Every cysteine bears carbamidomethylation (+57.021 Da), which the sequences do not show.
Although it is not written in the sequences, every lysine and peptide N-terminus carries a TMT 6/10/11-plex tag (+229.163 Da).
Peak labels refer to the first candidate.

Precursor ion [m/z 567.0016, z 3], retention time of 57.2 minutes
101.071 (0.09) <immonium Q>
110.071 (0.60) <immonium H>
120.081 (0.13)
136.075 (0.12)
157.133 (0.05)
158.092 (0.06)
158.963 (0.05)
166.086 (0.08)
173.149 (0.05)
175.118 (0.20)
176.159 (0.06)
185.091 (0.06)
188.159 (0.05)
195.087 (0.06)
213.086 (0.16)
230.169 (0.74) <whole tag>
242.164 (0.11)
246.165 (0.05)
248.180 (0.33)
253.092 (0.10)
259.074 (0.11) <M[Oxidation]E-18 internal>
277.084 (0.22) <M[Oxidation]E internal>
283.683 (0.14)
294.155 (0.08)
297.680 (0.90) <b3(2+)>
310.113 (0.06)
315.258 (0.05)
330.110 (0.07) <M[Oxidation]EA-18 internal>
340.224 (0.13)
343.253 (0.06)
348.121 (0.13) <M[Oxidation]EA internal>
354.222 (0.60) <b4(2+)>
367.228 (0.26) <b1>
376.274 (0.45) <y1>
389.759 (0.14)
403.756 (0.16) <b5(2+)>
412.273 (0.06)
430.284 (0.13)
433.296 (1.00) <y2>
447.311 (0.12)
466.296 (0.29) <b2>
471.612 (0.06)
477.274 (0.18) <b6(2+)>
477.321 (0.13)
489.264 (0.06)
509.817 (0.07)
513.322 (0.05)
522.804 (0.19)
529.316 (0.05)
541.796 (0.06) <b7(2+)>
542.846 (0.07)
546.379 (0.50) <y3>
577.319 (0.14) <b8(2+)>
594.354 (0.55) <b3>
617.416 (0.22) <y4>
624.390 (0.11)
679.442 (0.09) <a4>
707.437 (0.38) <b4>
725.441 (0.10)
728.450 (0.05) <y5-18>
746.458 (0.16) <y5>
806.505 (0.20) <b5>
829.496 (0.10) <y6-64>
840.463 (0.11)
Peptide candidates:
1. HVQLVM[Oxidation]EAIGK [99%]
Elemental formula: C70[13C]8H133N17[15N]2O20S
Cleavages seen: 10 of 10
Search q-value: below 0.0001
Neutral mass: 1697.983 Da

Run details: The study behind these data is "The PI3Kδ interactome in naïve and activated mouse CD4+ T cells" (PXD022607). Organism of origin: Mus musculus. Conditions of this sample: material: CD4+ T cell blasts; extract: streptavidin affinity purification; mixed: p110δ-AviTag vs control pull-down, unstimulated vs TCR-stimulated. enzyme=trypsin. The instrument was Q Exactive Plus, and the fragmentation method was HCD.